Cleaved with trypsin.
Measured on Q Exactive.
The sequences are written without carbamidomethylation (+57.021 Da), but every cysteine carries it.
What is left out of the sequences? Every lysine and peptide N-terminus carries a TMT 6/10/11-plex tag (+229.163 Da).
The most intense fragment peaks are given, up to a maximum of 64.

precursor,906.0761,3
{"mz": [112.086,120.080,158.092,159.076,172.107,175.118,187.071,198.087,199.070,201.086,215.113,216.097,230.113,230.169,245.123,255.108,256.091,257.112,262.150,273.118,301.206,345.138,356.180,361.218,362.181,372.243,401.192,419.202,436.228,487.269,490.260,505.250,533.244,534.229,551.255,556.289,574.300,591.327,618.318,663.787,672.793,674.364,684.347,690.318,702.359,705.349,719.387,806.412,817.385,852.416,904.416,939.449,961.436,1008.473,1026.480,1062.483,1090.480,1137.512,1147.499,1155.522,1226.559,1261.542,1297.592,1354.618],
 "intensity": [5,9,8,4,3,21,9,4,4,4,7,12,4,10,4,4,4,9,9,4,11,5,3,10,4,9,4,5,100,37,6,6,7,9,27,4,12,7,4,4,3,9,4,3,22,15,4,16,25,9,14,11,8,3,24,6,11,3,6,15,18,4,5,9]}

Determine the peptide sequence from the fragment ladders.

The precursor, m/z 906.0761 with charge state 3+, has neutral mass 2715.206 Da.

y ions read from the C-terminal end; the starting point is water plus a proton (19.018):
y1 175.118: +156.100 = R
y2 262.150: +87.032 = S
y3 361.218: +99.068 = V
y4 490.260: +129.042 = E
y5 618.318: +128.058 = Q
y6 705.349: +87.031 = S
y7 852.416: +147.067 = F
y8 939.449: +87.033 = S
y9 1026.480: +87.031 = S
y10 1155.522: +129.042 = E
y11 1226.559: +71.037 = A
y12 1297.592: +71.033 = A
y13 1354.618: +57.026 = G
MH+ exceeds the last y ion by 1361.60, corresponding to a gap, not read here

b ladder from the N-terminus, baseline proton = 1.007:
b1 301.206: +300.199 = A with the terminal +229.16
b2 372.243: +71.037 = A
b3 487.269: +115.026 = D
b4 574.300: +87.031 = S
b5 702.359: +128.059 = Q
b6 817.385: +115.026 = maybe D
b7 904.416: +87.031 = S
b8 961.436: +57.020 = G
b9 1090.480: +129.044 = E
b10 1147.499: +57.019 = G
b11 1261.542: +114.043 = N

Between the cleavages of b 1261.542 and y 1354.618, by the precursor mass: 101.06 = T

These steps get as far as AADSQ<115.026>SGEGNTGAAESSFSQEVSR, leaving the gaps open.

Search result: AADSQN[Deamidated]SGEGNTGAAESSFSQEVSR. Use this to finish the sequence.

- N[Deamidated]: calculated 115.027, observed 115.026
The whole peptide comes to 2715.206 Da, against 2715.206 measured.

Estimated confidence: confident, 99%
Peaks accounted for: y1 (175.12), y2 (262.15), y3 (361.22), y4 (490.26), y5 (618.32), y6 (705.35), y7 (852.42), y8 (939.45), y9 (1026.48), y10 (1155.52), y11 (1226.56), y12 (1297.59), y13 (1354.62), b1 (301.21), b2 (372.24), b3 (487.27), b4 (574.30), b5 (702.36), b6 (817.39), b7 (904.42), b8 (961.44), b9 (1090.48), b10 (1147.50), b11 (1261.54), y1-NH3 (158.09), y2-NH3 (245.12), y3-H2O^2 (172.11), y9-H2O (1008.47), y10-H2O (1137.51), b4-H2O (556.29), b5-H2O (684.35), a5 (674.36), a9 (1062.48), int. TG (159.08), int. AD (187.07), int. SQ-H2O (198.09), int. AE (201.09), int. SQ (216.10), int. TGA (230.11), int. GNT-H2O (255.11), int. GNT (273.12), int. SQE (345.14), imm. R-NH3 (112.09), imm. F (120.08), cleaved tag (230.17)